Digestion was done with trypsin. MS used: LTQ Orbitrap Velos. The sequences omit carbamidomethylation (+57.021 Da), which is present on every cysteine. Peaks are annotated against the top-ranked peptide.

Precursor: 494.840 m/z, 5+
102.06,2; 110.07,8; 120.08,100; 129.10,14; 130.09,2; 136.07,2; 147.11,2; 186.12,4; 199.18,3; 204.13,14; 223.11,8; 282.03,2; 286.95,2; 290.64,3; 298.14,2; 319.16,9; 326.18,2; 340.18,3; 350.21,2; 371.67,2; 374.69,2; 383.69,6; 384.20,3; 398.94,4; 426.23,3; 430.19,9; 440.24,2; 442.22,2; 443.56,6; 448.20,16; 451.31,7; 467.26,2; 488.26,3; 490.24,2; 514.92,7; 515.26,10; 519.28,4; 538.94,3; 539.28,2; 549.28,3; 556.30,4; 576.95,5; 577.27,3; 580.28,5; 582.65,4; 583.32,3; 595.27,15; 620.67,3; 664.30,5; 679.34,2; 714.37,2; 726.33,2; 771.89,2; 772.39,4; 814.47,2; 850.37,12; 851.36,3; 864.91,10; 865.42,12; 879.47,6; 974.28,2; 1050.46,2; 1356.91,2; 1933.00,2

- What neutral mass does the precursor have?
  The m/z less the proton mass (1.00728), all multiplied by 5, is 2469.164 Da.

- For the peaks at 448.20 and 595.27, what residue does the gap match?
  The residue mass of phenylalanine (F) is 147.07, which matches the gap of 147.07.

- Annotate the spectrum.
  - 147.11: y1
- 204.13: y2
- 319.16: y3
- 448.20: y4
- 595.27: y5
- 298.14: y5++
- 371.67: y6++
- 186.12: b2
- 580.28: b5
- 290.64: b5++
- 340.18: b6++
- 383.69: b7++
- 879.47: b8
- 440.24: b8++
- 326.18: b9+++
- 443.56: b12+++
- 714.37: b13++
- 771.89: b14++
- 514.92: b14+++
- 864.91: b16++
- 576.95: b16+++
- 129.10: y1-H2O
- 130.09: y1-NH3
- 430.19: y4-H2O
- 577.27: y5-H2O
- 374.69: b7-H2O++
- 549.28: int. PSHQV
- 664.30: int. PSHQVD
- 102.06: imm E
- 110.07: imm H
- 120.08: imm F
- 515.26: b14+++ isotope
- 865.42: b16++ isotope

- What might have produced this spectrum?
  1. GKEQHVSIPSHQVDADFFEDGK, 99%